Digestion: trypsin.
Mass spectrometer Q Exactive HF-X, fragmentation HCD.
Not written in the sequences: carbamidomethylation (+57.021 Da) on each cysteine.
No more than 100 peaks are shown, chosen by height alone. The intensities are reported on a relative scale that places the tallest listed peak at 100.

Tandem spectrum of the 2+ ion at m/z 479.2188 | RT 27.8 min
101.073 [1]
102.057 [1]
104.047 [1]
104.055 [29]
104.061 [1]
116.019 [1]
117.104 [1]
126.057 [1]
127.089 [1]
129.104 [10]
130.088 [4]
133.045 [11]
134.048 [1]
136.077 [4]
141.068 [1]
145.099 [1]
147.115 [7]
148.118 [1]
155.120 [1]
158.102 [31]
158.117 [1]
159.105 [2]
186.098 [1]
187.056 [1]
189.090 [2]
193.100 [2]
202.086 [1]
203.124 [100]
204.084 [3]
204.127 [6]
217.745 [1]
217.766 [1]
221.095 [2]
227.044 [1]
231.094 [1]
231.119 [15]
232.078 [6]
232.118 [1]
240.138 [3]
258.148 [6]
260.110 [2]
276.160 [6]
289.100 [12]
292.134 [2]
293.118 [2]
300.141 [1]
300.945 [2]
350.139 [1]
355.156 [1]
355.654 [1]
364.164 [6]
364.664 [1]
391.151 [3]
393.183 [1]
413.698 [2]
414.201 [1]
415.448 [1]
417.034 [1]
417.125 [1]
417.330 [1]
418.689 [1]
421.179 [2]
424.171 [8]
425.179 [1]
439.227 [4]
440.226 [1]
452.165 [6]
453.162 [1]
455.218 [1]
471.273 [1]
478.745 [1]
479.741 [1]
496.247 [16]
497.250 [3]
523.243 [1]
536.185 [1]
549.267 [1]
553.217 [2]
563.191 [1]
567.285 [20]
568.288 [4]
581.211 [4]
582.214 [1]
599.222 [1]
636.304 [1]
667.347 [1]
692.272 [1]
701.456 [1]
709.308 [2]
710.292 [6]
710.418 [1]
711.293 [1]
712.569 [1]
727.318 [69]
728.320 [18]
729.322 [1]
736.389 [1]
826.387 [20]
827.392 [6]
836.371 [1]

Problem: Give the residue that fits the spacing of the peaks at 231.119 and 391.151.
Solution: The peaks are 160.032 apart, matching cysteine (C) with carbamidomethylation with residue mass 160.031.

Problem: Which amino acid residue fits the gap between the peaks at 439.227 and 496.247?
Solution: Observed 57.020, residue mass 57.021, matched to glycine (G).

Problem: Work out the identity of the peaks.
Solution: 102.057 is imm(E); 104.055 is imm(M); 129.104 is y1-H2O; 130.088 is y1-NH3; 133.045 is imm(C(cam)); 134.048 is imm(C(cam)) iso1; 136.077 is imm(Y); 147.115 is y1; 148.118 is y1 iso1; 193.100 is int GY-CO; 203.124 is a2; 204.084 is int CA-CO; 204.127 is a2 iso1; 221.095 is int GY; 231.119 is b2; 232.078 is int CA; 258.148 is y2-H2O; 260.110 is int VC; 276.160 is y2; 289.100 is int CAG; 292.134 is int AGY; 293.118 is int YE; 350.139 is int GYE; 355.156 is y6-H2O 2+; 364.164 is y6 2+; 364.664 is y6 2+ iso1; 391.151 is b3; 413.698 is y7 2+; 414.201 is y7 2+ iso1; 421.179 is int AGYE; 439.227 is y3; 440.226 is y3 iso1; 452.165 is int CAGY; 496.247 is y4; 497.250 is y4 iso1; 567.285 is y5; 568.288 is y5 iso1; 709.308 is y6-H2O; 710.292 is y6-NH3; 711.293 is y6-NH3 iso1; 727.318 is y6; 728.320 is y6 iso1; 729.322 is y6 iso2; 826.387 is y7; 827.392 is y7 iso1

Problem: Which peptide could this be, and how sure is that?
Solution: MVCAGYEK
Posterior probability: 99%
Competing matches: none in contention